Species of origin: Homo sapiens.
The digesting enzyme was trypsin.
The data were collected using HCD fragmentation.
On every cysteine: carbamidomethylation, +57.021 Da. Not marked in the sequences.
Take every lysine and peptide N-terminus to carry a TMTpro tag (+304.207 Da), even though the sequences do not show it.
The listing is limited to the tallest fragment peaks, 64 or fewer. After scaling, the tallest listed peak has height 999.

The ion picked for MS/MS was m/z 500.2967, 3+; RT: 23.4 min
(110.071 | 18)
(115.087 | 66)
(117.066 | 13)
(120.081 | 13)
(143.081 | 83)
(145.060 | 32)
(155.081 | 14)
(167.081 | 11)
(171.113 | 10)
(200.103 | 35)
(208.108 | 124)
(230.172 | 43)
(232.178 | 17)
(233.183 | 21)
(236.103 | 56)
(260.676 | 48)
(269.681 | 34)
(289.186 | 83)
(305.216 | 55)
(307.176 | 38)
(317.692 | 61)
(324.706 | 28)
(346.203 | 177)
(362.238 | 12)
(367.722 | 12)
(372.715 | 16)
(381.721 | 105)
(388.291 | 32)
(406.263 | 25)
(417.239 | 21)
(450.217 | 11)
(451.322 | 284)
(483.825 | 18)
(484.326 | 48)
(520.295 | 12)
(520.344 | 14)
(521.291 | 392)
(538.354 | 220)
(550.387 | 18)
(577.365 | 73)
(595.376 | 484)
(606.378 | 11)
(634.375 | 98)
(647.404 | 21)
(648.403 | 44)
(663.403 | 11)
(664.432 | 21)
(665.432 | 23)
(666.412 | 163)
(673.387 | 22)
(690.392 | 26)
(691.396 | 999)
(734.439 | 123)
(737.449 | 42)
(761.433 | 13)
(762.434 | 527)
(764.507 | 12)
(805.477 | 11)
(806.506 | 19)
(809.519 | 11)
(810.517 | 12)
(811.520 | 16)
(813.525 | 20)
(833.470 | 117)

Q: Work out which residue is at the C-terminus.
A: Lysine, K.

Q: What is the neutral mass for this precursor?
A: Computed: 1497.868 Da. Method: (m/z − 1.00728) × 3.

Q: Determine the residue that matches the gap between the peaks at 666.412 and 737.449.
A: A residue mass of 71.037, that of alanine (A), matches the observed gap of 71.037.

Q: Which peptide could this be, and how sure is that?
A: TDLGAAAGSK
Assignment confidence: very high

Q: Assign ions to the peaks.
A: internal-AA-CO at 115.087, internal-GS-CO at 117.066, internal-AA at 143.081, internal-GS at 145.060, internal-LG at 171.113, internal-GAA at 200.103, y2-H2O^2 at 260.676, y2^2 at 269.681, y3-H2O^2 at 289.186, intact tag at 305.216, y4-H2O^2 at 324.706, b1 at 406.263, y1 at 451.322, y2-H2O at 520.344, b2 at 521.291, y2 at 538.354, y3-H2O at 577.365, y3 at 595.376, a3 at 606.378, b3 at 634.375, y4-H2O at 648.403, a4 at 663.403, y4 at 666.412, b4-H2O at 673.387, b4 at 691.396, a5 at 734.439, y5 at 737.449, b5 at 762.434, a6 at 805.477, b6 at 833.470

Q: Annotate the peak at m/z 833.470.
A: m/z 833.470: b6, the first 6 residues (TDLGAA), charge 1+.

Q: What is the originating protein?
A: H/ACA ribonucleoprotein complex subunit 2 (NHP2, Q9NX24), residues 112 to 121.